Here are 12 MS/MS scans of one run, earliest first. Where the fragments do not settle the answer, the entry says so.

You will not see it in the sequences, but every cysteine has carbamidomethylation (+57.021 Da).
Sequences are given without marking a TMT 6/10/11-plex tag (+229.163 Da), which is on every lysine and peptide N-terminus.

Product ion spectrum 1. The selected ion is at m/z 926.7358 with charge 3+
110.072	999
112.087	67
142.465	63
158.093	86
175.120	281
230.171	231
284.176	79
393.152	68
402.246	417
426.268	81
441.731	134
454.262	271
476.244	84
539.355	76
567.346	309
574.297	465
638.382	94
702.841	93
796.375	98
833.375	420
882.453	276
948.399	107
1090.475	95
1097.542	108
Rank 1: SHLAEDSQTHS(+79.97)ADAADGSDGDLNR, 0.55; or SHLAEDSQT(+79.97)HSADAADGSDGDLNR, 0.30; or SHLAEDS(+79.97)QTHSADAADGSDGDLNR, 0.15
Taxon: Mus musculus
Precursor neutral mass: 2777.186 Da
Marked peaks for the leading candidate: 110.072 imm. H | 112.087 imm. R-17 | 158.093 y(1)-17 | 175.120 y(1) | 230.171 intact tag | 284.176 b(3)^2 | 402.246 y(3) | 426.268 a(2) | 441.731 b(6)^2 | 454.262 b(2) | 476.244 b(7)-18^2 | 539.355 a(3) | 567.346 b(3) | 574.297 y(5) | 638.382 b(4) | 702.841 b(11)-98^2 | 833.375 y(8) | 882.453 b(6) | 948.399 y(9) | 1090.475 y(11) | 1097.542 b(8)

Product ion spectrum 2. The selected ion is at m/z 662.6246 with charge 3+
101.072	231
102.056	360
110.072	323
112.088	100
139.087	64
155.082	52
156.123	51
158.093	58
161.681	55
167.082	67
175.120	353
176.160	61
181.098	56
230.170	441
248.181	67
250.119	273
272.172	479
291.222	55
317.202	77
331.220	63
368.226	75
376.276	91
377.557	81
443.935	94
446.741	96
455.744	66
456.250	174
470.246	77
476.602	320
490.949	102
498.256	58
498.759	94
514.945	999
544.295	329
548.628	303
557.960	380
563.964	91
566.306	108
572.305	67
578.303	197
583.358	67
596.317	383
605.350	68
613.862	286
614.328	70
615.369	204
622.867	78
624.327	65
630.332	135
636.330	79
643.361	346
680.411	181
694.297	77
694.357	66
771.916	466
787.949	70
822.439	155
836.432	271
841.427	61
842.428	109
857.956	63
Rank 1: EQGVES(+79.97)PGAQPASS(+79.97)PR, 0.75; or EQGVES(+79.97)PGAQPAS(+79.97)SPR, 0.15
Taxon: Mus musculus
Precursor neutral mass: 1984.852 Da
Marked peaks for the leading candidate: 101.072 imm. Q | 102.056 imm. E | 112.088 imm. R-17 | 158.093 y(1)-17 | 175.120 y(1) | 230.170 intact tag | 272.172 y(2) | 331.220 a(1) | 470.246 b(2)-17 | 544.295 b(3) | 596.317 y(6)-98 | 615.369 a(4) | 643.361 b(4) | 694.297 y(6) | 841.427 b(6)-98

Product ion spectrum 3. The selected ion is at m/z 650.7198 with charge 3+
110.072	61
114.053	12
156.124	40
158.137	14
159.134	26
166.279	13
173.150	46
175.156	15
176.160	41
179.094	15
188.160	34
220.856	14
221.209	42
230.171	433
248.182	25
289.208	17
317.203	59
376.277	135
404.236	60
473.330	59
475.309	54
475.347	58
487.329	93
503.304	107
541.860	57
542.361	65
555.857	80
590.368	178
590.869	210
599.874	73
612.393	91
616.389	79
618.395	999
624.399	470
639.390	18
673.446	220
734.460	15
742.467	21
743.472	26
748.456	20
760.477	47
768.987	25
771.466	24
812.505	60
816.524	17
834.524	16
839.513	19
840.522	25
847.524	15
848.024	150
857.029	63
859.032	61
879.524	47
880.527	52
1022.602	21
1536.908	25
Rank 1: SSVIKHS(+79.97)PTVK, 0.99
Chemical formula: C76[13C]12H152N18[15N]3O25P
Calculated mass: 1949.1319 Da
Taxon: Mus musculus
Precursor neutral mass: 1949.138 Da
Marked peaks: 110.072 imm. H | 230.171 intact tag | 289.208 a(1) | 317.203 b(1) | 376.277 y(1) | 404.236 b(2) | 475.309 a(3) | 475.347 y(2) | 487.329 b(5)^2 | 503.304 b(3) | 555.857 b(6)^2 | 590.368 b(7)-98^2 | 590.869 b(7)-98^2 13C | 616.389 b(4) | 673.446 y(4) | 742.467 y(5)-98 | 879.524 y(6)-98 | 880.527 y(6)-98 13C

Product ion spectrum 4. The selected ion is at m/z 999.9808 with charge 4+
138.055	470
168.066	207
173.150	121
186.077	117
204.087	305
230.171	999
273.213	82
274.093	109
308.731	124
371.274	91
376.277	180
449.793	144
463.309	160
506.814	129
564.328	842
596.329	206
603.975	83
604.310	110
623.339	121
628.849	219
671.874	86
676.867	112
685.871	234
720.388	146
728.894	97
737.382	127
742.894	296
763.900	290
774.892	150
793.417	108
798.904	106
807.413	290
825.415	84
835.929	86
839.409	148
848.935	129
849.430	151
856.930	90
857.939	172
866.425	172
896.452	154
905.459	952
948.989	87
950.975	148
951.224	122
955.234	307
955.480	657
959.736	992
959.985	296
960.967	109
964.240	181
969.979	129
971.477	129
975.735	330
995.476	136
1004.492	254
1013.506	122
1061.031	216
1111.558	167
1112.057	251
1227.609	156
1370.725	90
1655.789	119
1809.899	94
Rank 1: M(+15.99)KVENDENNETLS(+79.97)EPGESSKEENCSK, 0.95; or M(+15.99)KVENDENNET(+79.97)LSEPGESSKEENCSK, 0.05
Chemical formula: C149[13C]16H271N38[15N]4O65PS2
Calculated mass: 3995.8789 Da
Taxon: Mus musculus
Precursor neutral mass: 3995.894 Da
Marked peaks for the leading candidate: 230.171 intact tag | 376.277 y(1) | 463.309 y(2) | 596.329 b(6)^2 | 603.975 y(12)^3 | 604.310 y(12)^3 13C | 623.339 y(3) | 676.867 y(7)^2 | 720.388 y(8)^2 | 737.382 y(4) | 763.900 y(9)^2 | 774.892 b(9)^2 | 839.409 b(10)^2 | 856.930 y(11)^2 | 866.425 y(5) | 896.452 y(12)-18^2 | 905.459 y(12)^2 | 960.967 y(13)-18^2 | 969.979 y(13)^2 | 995.476 y(6) | 1004.492 y(14)-98^2 | 1061.031 y(15)-98^2 | 1111.558 y(16)-98^2 | 1112.057 y(16)-98^2 13C | 1809.899 y(12)

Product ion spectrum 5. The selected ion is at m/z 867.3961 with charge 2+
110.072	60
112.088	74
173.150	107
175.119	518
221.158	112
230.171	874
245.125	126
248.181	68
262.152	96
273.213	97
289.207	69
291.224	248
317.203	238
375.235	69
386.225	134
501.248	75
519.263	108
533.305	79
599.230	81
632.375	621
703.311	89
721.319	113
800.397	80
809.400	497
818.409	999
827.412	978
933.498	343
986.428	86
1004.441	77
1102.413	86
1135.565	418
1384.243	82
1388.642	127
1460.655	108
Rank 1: SS(+79.97)DSDVSDVSAISR, 0.90
Chemical formula: C63[13C]4H114N18[15N]O32P
Calculated mass: 1732.7719 Da
Taxon: Mus musculus
Precursor neutral mass: 1732.778 Da
Marked peaks: 112.088 imm. R-17 | 175.119 y(1) | 230.171 intact tag | 245.125 y(2)-17 | 262.152 y(2) | 289.207 a(1) | 317.203 b(1) | 375.235 y(3) | 386.225 b(2)-98 | 501.248 b(3)-98 | 533.305 y(5) | 599.230 b(3) | 632.375 y(6) | 703.311 b(5)-98 | 818.409 precursor-98^2 | 933.498 y(9) | 1004.441 b(8)-98 | 1102.413 b(8) | 1135.565 y(11)

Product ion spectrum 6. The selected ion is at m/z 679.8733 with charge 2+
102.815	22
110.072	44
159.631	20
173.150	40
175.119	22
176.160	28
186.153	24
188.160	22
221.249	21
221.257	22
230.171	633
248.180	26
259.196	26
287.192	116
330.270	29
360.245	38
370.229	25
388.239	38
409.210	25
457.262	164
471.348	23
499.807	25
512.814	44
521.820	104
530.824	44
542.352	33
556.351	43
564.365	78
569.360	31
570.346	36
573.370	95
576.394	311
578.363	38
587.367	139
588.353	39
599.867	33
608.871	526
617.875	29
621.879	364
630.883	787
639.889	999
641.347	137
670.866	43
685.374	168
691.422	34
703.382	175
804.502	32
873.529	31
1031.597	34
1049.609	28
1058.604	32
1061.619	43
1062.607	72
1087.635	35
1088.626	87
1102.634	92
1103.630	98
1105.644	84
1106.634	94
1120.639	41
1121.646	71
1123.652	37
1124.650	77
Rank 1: GTS(+79.97)LDKIS, 0.95
Chemical formula: C50[13C]8H102N11[15N]2O21P
Calculated mass: 1357.7260 Da
Taxon: Mus musculus
Precursor neutral mass: 1357.732 Da
Marked peaks: 230.171 intact tag | 259.196 a(1) | 287.192 b(1) | 360.245 a(2) | 370.229 b(2)-18 | 388.239 b(2) | 457.262 b(3)-98 | 521.820 b(6)-98^2 | 570.346 b(4)-98 | 576.394 y(3) | 578.363 b(7)-98^2 | 630.883 precursor-98^2 | 670.866 precursor-18^2 | 685.374 b(5)-98 | 691.422 y(4) | 804.502 y(5) | 873.529 y(6)-98

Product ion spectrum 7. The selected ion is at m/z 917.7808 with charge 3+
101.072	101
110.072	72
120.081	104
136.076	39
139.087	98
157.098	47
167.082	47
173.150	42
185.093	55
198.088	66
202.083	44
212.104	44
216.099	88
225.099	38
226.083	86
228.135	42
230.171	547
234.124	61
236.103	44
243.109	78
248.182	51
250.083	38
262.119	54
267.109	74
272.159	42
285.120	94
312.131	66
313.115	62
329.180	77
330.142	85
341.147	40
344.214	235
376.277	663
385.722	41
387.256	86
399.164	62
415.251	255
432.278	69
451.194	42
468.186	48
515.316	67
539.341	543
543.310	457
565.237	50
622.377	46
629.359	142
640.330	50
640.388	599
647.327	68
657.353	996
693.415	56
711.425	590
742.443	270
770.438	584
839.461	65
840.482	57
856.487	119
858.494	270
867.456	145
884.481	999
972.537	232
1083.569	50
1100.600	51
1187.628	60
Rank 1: NAQNINPS(+79.97)SSQNSQNFATYK, 0.40; or NAQNINPSS(+79.97)SQNSQNFATYK, 0.30; or NAQNINPSSS(+79.97)QNSQNFATYK, 0.25
Taxon: Mus musculus
Precursor neutral mass: 2750.321 Da
Marked peaks for the leading candidate: 101.072 imm. Q | 120.081 imm. F | 136.076 imm. Y | 198.088 SQ-18 internal | 202.083 NS internal | 212.104 NP internal | 216.099 SQ internal | 228.135 NI internal | 230.171 intact tag | 234.124 NF-28 internal | 243.109 QN internal | 262.119 NF internal | 312.131 SQN-18 internal | 330.142 SQN internal | 344.214 b(1) | 376.277 y(1) | 387.256 a(2) | 415.251 b(2) | 515.316 a(3) | 539.341 y(2) | 543.310 b(3) | 622.377 y(3)-18 | 629.359 a(4) | 640.330 b(4)-17 | 640.388 y(3) | 657.353 b(4) | 693.415 y(4)-18 | 711.425 y(4) | 742.443 a(5) | 770.438 b(5) | 840.482 y(5)-18 | 856.487 a(6) | 858.494 y(5) | 867.456 b(6)-17 | 884.481 b(6) | 972.537 y(6) | 1083.569 y(7)-17 | 1100.600 y(7) | 1187.628 y(8)

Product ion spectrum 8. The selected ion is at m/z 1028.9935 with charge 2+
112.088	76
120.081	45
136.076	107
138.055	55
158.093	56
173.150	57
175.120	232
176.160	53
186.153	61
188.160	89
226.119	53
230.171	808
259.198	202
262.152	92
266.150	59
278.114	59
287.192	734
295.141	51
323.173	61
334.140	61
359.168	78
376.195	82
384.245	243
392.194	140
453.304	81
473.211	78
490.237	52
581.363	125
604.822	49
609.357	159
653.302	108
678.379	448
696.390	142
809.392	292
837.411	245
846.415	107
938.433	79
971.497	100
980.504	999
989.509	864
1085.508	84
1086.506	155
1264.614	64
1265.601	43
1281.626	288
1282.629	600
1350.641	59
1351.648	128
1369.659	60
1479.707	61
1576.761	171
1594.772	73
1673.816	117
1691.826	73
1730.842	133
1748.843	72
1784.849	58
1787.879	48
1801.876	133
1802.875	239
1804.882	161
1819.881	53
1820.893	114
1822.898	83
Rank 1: GPPQS(+79.97)PVFEGVYNNSR, 0.99
Chemical formula: C85[13C]4H135N23[15N]O30P
Calculated mass: 2055.9618 Da
Taxon: Mus musculus
Precursor neutral mass: 2055.972 Da
Marked peaks: 112.088 imm. R-17 | 120.081 imm. F | 136.076 imm. Y | 158.093 y(1)-17 | 175.120 y(1) | 230.171 intact tag | 259.198 a(1) | 262.152 y(2) | 287.192 b(1) | 323.173 PPQ internal | 334.140 FEG internal | 359.168 y(3)-17 | 376.195 y(3) | 384.245 b(2) | 453.304 a(3) | 473.211 y(4)-17 | 490.237 y(4) | 581.363 a(4) | 609.357 b(4) | 653.302 y(5) | 678.379 b(5)-98 | 809.392 y(7) | 938.433 y(8) | 1085.508 y(9) | 1281.626 y(11) | 1350.641 y(12)-98

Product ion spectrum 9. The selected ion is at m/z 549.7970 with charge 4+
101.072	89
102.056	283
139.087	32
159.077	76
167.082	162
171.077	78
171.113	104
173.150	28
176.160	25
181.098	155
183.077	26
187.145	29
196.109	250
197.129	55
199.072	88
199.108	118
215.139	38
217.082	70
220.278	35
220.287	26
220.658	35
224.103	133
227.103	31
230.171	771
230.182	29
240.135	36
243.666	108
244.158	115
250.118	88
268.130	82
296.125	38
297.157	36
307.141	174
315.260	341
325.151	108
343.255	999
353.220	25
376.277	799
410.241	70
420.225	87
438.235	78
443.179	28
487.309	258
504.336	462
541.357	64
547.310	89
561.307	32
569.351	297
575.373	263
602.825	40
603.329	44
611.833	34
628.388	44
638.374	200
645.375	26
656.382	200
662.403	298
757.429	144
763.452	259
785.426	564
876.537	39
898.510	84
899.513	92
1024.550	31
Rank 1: IPESELGS(+79.97)PTLTSAQK, 0.95
Chemical formula: C87[13C]8H161N20[15N]2O34P
Calculated mass: 2195.1492 Da
Taxon: Mus musculus
Precursor neutral mass: 2195.159 Da
Marked peaks: 101.072 imm. Q | 102.056 imm. E | 159.077 SA internal | 171.113 LG internal | 181.098 PT-18 internal | 187.145 TL-28 internal | 197.129 TL-18 internal | 199.072 ES-18 internal | 199.108 PT internal | 215.139 TL internal | 217.082 ES internal | 227.103 PE internal | 230.171 intact tag | 244.158 y(2)-17^2 | 315.260 a(1) | 343.255 b(1) | 376.277 y(1) | 443.179 PESE internal | 487.309 y(2)-17 | 504.336 y(2) | 541.357 a(3) | 569.351 b(3) | 575.373 y(3) | 628.388 a(4) | 638.374 b(4)-18 | 645.375 y(4)-17 | 656.382 b(4) | 662.403 y(4) | 757.429 a(5) | 763.452 y(5) | 785.426 b(5) | 876.537 y(6) | 898.510 b(6) | 899.513 b(6) 13C | 1024.550 b(8)-98

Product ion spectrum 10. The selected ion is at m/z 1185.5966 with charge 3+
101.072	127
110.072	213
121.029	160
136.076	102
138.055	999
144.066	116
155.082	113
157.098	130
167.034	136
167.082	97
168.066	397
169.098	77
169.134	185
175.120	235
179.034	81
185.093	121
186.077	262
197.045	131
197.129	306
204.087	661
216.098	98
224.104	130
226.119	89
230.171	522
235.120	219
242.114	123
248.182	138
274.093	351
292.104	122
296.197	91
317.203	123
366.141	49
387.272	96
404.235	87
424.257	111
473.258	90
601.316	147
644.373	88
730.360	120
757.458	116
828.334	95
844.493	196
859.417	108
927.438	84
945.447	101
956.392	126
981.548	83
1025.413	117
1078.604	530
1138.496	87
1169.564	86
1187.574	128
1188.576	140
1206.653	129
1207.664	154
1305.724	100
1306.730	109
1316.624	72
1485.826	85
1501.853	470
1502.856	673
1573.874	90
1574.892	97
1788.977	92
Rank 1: SSS(+79.97)QEQSLEQGPSLNTAPVVQPHSIQELVR, 0.95
Chemical formula: C145[13C]4H246N42[15N]O55P
Calculated mass: 3553.7617 Da
Taxon: Mus musculus
Precursor neutral mass: 3553.768 Da
Marked peaks: 101.072 imm. Q | 110.072 imm. H | 175.120 y(1) | 224.104 GPS-18 internal | 230.171 intact tag | 242.114 GPS internal | 296.197 PVV internal | 317.203 b(1) | 387.272 y(3) | 404.235 b(2) | 424.257 PVVQ internal | 473.258 b(3)-98 | 601.316 b(4)-98 | 644.373 y(5) | 730.360 b(5)-98 | 757.458 y(6) | 828.334 b(5) | 844.493 y(7) | 945.447 b(7)-98 | 956.392 b(6) | 981.548 y(8) | 1025.413 b(7)-18 | 1078.604 y(9) | 1138.496 b(8)-18 | 1187.574 b(9)-98 | 1188.576 b(9)-98 13C | 1206.653 y(10) | 1207.664 y(10) 13C | 1305.724 y(11) | 1306.730 y(11) 13C | 1501.853 y(13) | 1502.856 y(13) 13C

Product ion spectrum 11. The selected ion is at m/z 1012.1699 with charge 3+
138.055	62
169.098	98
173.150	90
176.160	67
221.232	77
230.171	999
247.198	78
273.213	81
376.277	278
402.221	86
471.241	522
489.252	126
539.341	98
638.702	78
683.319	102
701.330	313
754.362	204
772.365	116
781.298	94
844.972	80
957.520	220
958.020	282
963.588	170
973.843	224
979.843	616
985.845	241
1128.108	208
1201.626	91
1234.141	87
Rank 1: DGSPDAPAT(+79.97)PEKEEVAFSEYK, 0.55; or DGS(+79.97)PDAPATPEKEEVAFSEYK, 0.35
Taxon: Mus musculus
Precursor neutral mass: 3033.488 Da
Marked peaks for the leading candidate: 230.171 intact tag | 376.277 y(1) | 402.221 b(2) | 471.241 b(3)-18 | 489.252 b(3) | 539.341 y(2) | 683.319 b(5)-18 | 701.330 b(5) | 754.362 b(6)-18 | 772.365 b(6) | 957.520 y(12)^2 | 958.020 y(12)^2 13C | 1201.626 y(8)

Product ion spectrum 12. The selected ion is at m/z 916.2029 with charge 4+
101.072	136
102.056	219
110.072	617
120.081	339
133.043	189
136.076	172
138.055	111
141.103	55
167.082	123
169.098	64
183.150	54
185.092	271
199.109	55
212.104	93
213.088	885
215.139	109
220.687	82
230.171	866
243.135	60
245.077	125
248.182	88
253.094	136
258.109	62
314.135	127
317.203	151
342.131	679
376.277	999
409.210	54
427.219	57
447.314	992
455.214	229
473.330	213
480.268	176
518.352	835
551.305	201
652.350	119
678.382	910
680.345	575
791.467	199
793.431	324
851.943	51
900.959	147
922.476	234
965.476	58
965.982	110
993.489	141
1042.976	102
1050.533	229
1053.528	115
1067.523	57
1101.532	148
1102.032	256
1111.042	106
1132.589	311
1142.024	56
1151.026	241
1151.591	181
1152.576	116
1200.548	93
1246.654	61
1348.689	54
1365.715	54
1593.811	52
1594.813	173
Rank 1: SYAEIEQTITLDHS(+79.97)EGFSVLPDELCAAK, 0.90; or SYAEIEQTITLDHSEGFS(+79.97)VLPDELCAAK, 0.10
Chemical formula: C152[13C]8H252N35[15N]2O56PS
Calculated mass: 3660.7676 Da
Taxon: Mus musculus
Precursor neutral mass: 3660.782 Da
Marked peaks for the leading candidate: 101.072 imm. Q | 102.056 imm. E | 110.072 imm. H | 120.081 imm. F | 133.043 imm. C(cam) | 136.076 imm. Y | 185.092 PD-28 internal | 213.088 PD internal | 215.139 TI internal | 230.171 intact tag | 243.135 EI internal | 245.077 DE internal | 253.094 DH internal | 258.109 EQ internal | 317.203 b(1) | 342.131 PDE internal | 376.277 y(1) | 447.314 y(2) | 455.214 LPDE internal | 480.268 b(2) | 518.352 y(3) | 551.305 b(3) | 652.350 a(4) | 678.382 y(4) | 680.345 b(4) | 791.467 y(5) | 793.431 b(5) | 922.476 b(6) | 993.489 b(16)-98^2 | 1050.533 b(7) | 1132.589 y(8) | 1151.591 b(8) | 1200.548 b(19)-17^2 | 1246.654 b(9)-18 | 1348.689 b(10)-17 | 1365.715 b(10)

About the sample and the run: This one is from Mus musculus. Sample details: method: TMT labelled, phosphopeptide enrichment, LC-MS/MS. Digestion enzyme: trypsin. Precursors were fragmented using HCD.